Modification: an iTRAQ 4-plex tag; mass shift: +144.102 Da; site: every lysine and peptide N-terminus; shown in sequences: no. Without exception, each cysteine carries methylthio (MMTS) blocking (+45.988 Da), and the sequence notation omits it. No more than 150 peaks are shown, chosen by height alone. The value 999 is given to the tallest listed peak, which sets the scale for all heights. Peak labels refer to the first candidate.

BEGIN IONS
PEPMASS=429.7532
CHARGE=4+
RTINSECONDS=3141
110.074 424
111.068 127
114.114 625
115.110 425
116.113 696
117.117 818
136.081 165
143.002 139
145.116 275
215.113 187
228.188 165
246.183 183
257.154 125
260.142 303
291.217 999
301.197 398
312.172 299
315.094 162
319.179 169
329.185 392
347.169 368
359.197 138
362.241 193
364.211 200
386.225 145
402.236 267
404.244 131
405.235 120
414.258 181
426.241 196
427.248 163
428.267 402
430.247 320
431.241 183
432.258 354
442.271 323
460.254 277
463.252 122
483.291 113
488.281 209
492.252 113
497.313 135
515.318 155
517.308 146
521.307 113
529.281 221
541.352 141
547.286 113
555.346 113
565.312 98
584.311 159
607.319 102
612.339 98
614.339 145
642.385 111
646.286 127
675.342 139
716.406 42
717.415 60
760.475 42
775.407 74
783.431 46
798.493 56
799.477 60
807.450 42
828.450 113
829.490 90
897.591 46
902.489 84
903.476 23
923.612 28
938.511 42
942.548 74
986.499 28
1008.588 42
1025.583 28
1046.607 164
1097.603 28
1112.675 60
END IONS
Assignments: [(291.217, "y1"), (117.117, "reporter"), (116.113, "reporter"), (114.114, "reporter"), (115.110, "reporter"), (110.074, "immonium H"), (329.185, "internal ISQ"), (347.169, "b2"), (432.258, "a3"), (460.254, "b3"), (529.281, "b4-H2O"), (319.179, "a2"), (1046.607, "b7"), (541.352, "y3"), (675.342, "b5"), (547.286, "b4")]
Likeliest peptide: DSISQVKELHK (prob. 0.99)
Modified residues: only the fixed ones
Precursor mass error: -6.2 ppm
Backbone bonds with an ion: 7 of 10
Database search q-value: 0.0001
From protein: Ribosome-recycling factor (frr, A0A2W1KH42)
Protein positions: 135-145
Species: Acidithiobacillus ferrooxidans
Order not shown by the fragments: D1-S2, V6-K7, L9-H10

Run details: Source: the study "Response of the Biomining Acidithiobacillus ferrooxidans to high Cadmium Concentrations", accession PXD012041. Source species: Acidithiobacillus ferrooxidans ATCC 53993. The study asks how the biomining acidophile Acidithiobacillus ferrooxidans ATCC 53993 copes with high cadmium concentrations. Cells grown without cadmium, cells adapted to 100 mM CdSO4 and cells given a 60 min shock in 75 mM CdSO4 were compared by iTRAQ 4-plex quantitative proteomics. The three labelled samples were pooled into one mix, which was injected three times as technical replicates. Recorded for this sample: strain: ATCC 53993; material: cells; itraq mix: control (114), adapted to 100 mM CdSO4 (115), 60 min shock in 75 mM CdSO4 (116). Enzymatic digestion was performed using trypsin. MS used: TripleTOF 5600.